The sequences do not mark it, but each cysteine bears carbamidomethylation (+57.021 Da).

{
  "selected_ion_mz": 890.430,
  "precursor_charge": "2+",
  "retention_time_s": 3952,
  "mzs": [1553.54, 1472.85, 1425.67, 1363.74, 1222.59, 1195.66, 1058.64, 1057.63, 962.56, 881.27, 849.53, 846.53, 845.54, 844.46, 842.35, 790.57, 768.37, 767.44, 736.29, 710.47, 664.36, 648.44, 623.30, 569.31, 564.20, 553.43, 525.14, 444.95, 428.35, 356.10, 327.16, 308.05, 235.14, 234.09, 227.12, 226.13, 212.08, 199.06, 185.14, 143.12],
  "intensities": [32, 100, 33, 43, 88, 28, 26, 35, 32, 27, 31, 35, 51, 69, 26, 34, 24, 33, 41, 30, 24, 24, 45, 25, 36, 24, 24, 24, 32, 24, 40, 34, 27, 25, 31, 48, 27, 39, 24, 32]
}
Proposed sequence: IIGATDSCGDLMFLMK[Label:13C(6)15N(2)] [45%]
Neutral mass: 1778.845 Da
Assignments:
a_2 199.06
a_5 428.35
b_6-H2O 553.43
y_6 790.57
parent-H2O++ 881.27
y_8 962.56
y_12 1425.67
y_14 1553.54

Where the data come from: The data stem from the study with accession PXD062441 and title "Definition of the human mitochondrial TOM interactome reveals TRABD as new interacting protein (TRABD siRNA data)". This one is from Homo sapiens. The sample: strain: HEK293 Flp-In T-REx; material: whole cell lysate; medium: SILAC DMEM high glucose with 10% dialyzed FBS; time: 72 h after siRNA transfection; silac mix: TRABD siRNA versus non-targeting siRNA. Digestion protease: trypsin. Instrument: Orbitrap Ascend (fragmentation by HCD). Expect fragment mass errors of up to 0.5 m/z.